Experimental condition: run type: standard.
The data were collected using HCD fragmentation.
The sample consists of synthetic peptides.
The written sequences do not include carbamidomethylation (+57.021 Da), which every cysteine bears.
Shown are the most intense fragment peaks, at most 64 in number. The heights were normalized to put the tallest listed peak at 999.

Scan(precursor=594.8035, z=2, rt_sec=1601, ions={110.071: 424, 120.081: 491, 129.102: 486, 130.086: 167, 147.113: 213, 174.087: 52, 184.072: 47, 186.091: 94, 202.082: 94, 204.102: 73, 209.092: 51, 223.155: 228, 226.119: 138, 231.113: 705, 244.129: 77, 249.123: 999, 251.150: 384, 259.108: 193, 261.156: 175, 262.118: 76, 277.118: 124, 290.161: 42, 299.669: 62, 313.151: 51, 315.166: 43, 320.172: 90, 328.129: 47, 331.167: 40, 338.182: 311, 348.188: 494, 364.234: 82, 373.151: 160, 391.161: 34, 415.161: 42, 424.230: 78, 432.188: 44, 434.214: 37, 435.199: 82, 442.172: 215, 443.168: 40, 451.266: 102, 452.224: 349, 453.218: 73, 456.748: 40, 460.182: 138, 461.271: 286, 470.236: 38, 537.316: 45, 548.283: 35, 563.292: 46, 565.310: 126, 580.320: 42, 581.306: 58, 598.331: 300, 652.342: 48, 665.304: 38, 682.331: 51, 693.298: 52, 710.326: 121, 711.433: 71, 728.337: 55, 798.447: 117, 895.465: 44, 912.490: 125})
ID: EFNSLHISNK
Conf.: 99%
Formula: C52H81N15O17; Theoretical neutral mass: 1187.5935 Da; Error: -0.9 ppm; Backbone bonds with an ion: 7 of 9; Neutral mass: 1187.592 Da; Order taken from the database: E1-F2, S4-L5
Ions assigned: a2 at 249.123, y3 at 348.188, imm(F) at 120.081, y1-H2O at 129.102, imm(H) at 110.071, LH internal at 251.150, NSLH internal at 452.224, SLH internal at 338.182, y5 at 598.331, y4 at 461.271, LH-CO internal at 223.155, y1 at 147.113, b2-H2O at 259.108, y2 at 261.156, y1-NH3 at 130.086, b3-H2O at 373.151, b4-H2O at 460.182, y8 at 912.490, b2 at 277.118, b6-H2O at 710.326, y7 at 798.447, SLHI internal at 451.266, NS internal at 202.082, SLH-H2O internal at 320.172, LHI internal at 364.234, y2-NH3 at 244.129, FN internal at 262.118, y5(2+) at 299.669, y5-NH3 at 581.306, b6 at 728.337, NS-CO internal at 174.087, NS-H2O internal at 184.072, y8-NH3 at 895.465, NSL internal at 315.166, y5-H2O at 580.320, y8(2+) at 456.748, b3 at 391.161